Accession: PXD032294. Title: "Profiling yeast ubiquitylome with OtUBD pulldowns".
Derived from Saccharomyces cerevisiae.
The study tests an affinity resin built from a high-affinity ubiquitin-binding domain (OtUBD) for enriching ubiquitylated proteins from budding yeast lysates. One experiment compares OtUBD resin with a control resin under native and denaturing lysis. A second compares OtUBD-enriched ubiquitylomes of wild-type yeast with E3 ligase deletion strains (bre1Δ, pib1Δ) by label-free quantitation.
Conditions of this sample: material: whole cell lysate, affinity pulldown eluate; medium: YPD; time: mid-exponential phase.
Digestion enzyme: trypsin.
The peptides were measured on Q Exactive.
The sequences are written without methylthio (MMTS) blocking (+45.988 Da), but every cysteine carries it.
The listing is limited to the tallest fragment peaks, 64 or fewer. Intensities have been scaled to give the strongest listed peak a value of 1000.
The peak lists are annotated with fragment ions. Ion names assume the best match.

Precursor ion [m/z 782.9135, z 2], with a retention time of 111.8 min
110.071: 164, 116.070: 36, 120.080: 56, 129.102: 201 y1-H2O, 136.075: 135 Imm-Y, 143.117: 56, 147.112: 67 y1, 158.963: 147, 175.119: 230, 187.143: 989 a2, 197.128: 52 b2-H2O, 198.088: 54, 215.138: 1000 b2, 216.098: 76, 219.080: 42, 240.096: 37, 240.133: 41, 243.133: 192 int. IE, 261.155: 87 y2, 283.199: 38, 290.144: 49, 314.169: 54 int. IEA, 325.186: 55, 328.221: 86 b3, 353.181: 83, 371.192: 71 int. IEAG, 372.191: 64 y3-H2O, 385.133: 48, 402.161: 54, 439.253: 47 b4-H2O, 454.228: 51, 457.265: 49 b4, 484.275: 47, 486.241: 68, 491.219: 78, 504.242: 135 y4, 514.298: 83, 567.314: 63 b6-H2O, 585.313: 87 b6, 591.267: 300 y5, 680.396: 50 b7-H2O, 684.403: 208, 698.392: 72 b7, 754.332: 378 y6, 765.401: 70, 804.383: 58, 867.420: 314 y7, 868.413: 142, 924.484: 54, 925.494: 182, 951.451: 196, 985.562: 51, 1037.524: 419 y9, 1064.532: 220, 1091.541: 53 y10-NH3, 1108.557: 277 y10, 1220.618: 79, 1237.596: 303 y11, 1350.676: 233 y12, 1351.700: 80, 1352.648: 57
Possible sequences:
1. TIIEAGLLYSNENK (99%)
PTMs: none
Mass error: -1.3 ppm
Explained intensity: 66%
Protein match: Midasin (MDN1, Q12019)
Protein positions: 3549-3562
Protein's organism: Saccharomyces cerevisiae
Order not fixed by the main ion series: T1-I2, N11-E12